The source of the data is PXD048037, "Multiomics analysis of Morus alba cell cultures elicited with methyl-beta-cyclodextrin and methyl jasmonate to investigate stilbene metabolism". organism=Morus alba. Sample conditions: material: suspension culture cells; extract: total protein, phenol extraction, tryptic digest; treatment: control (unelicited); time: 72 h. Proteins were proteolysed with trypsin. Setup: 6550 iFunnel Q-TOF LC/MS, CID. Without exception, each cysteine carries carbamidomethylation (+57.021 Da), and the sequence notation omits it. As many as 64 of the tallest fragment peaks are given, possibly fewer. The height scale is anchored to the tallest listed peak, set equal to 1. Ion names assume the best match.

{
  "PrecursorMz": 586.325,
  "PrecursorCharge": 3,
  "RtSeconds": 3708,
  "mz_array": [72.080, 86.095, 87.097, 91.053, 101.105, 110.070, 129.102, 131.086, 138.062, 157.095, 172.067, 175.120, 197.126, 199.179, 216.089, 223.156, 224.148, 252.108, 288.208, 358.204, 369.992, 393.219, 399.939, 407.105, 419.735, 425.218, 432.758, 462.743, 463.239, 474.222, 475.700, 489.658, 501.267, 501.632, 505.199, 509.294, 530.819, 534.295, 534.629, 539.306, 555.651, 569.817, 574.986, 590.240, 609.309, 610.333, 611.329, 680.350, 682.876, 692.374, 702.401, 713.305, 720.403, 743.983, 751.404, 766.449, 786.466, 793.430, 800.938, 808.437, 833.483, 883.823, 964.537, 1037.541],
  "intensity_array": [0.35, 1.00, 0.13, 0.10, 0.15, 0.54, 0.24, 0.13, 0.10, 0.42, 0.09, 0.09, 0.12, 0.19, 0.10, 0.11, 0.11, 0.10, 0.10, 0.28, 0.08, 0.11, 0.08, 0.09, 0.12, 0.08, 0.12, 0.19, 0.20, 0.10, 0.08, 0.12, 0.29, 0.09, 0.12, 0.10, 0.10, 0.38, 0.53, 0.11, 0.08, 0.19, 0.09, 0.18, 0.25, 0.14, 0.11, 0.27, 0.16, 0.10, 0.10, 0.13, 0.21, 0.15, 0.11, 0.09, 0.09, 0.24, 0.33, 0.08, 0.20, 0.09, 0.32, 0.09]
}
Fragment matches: 358.204: y_4; 609.309: y_6 +HN; 680.350: y_7 +A; 793.430: y_8 +L; 462.743: y_9++ +M; 1037.541: y_10 +I; 682.876: y_13++ +IDV; 751.404: y_14++ +H; 501.267: y_14+++; 800.938: y_15++ +V; 534.295: y_15+++; 157.095: b_2 +GV; 393.219: b_4 +VH; 720.403: b_7 +IDV; 833.483: b_8 +I; 964.537: b_9 +M; 539.306: b_10++ +L; 702.401: b_7-H2O; 129.102: a_2; 252.108: internal HN; 72.080: imm V; 86.095: imm L/I; 110.070: imm H; 87.097: imm L/I isotope; 534.629: y_15+++ isotope
Best hit: GVVHIDVIMLAHNPGGK
Confidence: 99%
PTMs: none | Elemental formula: C78H129N23O21S | Explained intensity: 61% | Bond coverage: 9 of 16 | From protein: Caffeic acid 3-O-methyltransferase (L484_003471, W9R5L1) | Residues: 95-111 | Residues whose order the peaks leave open: G1-V2, I5-V7, H12-N13, P14-K17